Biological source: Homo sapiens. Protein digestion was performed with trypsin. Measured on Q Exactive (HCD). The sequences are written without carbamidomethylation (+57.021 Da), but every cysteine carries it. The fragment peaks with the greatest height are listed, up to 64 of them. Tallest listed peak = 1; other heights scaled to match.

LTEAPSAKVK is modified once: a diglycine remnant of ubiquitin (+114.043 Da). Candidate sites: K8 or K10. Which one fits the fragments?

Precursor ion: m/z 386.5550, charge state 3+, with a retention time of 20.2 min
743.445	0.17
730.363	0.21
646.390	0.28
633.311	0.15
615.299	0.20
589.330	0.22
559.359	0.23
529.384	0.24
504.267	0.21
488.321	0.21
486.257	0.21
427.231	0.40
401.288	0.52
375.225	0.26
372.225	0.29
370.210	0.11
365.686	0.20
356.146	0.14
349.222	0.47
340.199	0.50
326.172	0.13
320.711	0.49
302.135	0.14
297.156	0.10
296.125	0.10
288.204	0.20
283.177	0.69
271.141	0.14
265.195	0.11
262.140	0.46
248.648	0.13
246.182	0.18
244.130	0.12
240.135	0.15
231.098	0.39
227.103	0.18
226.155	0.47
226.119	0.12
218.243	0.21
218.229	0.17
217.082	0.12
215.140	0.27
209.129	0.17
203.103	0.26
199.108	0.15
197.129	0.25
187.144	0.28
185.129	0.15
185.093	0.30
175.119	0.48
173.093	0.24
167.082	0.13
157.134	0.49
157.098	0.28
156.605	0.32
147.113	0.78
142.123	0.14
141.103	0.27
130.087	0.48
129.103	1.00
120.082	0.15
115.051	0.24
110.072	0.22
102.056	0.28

It sits on K8: LTEAPSAK[GG]VK. Evidence: y1 at 147.113 and y2 at 246.182. Fits K8. Does not fit K10.

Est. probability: 99%
Matched peaks:
E immonium: 102.056
y1-H2O: 129.103
y1-NH3: 130.087
y1: 147.113
a2: 187.144
b2-H2O: 197.129
b2: 215.140
y2: 246.182
TEA internal: 302.135
b3-H2O: 326.172
y6(2+): 372.225
y3: 488.321
y4: 559.359
y5: 646.390
y6: 743.445